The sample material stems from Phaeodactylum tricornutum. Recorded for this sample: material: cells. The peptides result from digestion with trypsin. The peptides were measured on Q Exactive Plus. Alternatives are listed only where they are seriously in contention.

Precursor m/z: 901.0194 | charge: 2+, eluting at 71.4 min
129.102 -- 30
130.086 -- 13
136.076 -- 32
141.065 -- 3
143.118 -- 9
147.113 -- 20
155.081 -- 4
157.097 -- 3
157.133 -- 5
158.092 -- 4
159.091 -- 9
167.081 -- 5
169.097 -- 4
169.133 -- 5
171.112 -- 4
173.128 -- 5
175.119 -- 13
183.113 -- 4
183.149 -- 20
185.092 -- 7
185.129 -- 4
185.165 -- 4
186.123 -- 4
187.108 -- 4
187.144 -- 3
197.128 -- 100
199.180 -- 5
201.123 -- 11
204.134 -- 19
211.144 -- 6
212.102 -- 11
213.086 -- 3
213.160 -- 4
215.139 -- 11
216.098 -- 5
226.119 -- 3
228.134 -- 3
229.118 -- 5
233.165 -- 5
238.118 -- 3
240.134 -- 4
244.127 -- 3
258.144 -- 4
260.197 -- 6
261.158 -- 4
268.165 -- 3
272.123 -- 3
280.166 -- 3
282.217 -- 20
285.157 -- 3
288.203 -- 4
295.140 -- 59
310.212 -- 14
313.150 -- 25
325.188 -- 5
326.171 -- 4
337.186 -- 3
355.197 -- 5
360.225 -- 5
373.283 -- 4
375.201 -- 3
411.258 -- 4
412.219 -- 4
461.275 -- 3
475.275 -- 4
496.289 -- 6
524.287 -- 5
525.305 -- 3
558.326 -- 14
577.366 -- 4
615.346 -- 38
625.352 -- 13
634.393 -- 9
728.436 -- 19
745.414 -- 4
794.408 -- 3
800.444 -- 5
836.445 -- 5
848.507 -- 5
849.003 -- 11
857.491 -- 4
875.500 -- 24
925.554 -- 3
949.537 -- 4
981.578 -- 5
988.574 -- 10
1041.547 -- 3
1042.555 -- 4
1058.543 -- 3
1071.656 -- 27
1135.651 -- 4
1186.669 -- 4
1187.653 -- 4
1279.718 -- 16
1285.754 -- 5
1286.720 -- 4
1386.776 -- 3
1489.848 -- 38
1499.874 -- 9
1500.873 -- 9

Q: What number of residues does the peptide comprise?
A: Its length is 16 residues.

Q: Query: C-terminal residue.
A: Lysine (K).

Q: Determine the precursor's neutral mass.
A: Computed: 1800.024 Da. Method: (m/z − 1.00728) × 2.

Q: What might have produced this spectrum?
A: (cam)-LMITVDPNLIGGFLIK
Chance of being right: 90%
Alternatives: none in contention

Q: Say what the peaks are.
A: y1-H2O (129.102); y1-NH3 (130.086); a1 (143.118); y1 (147.113); b1 (171.112); y2 (260.197); y3 (373.283); y5 (577.366); b5 (615.346); y6 (634.393); y10 (1071.656); y11 (1186.669); y12 (1285.754); y13 (1386.776); y14 (1499.874); y14 M+1 (1500.873)